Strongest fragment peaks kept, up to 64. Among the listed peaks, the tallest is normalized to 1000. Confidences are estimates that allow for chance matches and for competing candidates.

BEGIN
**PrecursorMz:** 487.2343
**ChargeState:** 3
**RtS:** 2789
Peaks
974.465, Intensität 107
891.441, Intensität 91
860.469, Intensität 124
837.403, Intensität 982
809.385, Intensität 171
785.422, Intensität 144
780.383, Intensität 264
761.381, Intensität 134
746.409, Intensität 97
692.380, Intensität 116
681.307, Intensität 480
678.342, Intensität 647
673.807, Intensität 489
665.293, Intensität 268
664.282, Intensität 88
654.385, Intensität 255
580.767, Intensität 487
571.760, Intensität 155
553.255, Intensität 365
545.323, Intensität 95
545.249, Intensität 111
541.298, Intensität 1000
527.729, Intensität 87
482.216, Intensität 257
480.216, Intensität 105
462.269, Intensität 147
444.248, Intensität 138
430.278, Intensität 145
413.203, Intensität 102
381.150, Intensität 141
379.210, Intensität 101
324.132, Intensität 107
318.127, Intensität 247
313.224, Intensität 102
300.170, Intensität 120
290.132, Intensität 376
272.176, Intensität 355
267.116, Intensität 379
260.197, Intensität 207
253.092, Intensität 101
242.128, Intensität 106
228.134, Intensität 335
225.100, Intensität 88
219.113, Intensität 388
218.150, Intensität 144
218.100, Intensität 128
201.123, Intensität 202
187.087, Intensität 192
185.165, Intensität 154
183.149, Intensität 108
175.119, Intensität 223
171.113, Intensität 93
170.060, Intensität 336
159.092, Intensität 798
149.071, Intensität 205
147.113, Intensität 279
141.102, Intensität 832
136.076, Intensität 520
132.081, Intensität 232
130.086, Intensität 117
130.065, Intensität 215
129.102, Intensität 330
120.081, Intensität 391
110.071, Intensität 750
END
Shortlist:
1. LWADHGVQACFGR (firm)
Molecular formula: C65H94N20O17S
Precursor error: -1.1 ppm
Cleavages seen: 11 of 12
Peak assignments: imm(H) = 110.07, imm(F) = 120.08, imm(W) = 159.09, y1+ = 175.12, int. DH-CO = 225.10, int. VQ = 228.13, int. DH = 253.09, a2+ = 272.18, b2+ = 300.17, int. ADH = 324.13, y3+ = 379.21, int. ADHG = 381.15, y4+ = 482.22, y10++ = 545.25, y5+ = 553.26, y11-H2O++ = 571.76, y11++ = 580.77, y6-NH3+ = 664.28, y12-NH3++ = 665.29, y12++ = 673.81, y6+ = 681.31, y7+ = 780.38, y8+ = 837.40, y9+ = 974.47

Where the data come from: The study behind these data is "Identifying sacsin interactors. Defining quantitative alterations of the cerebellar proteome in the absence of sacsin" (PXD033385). Species in the dataset: Homo sapiens and Mus musculus. Sample conditions: strain: C57BL/6; material: cerebellum; genotype: wild type; extract: whole tissue lysate (8 M urea); method: Orbitrap Exploris 480. Protease: trypsin. Fragmented by HCD.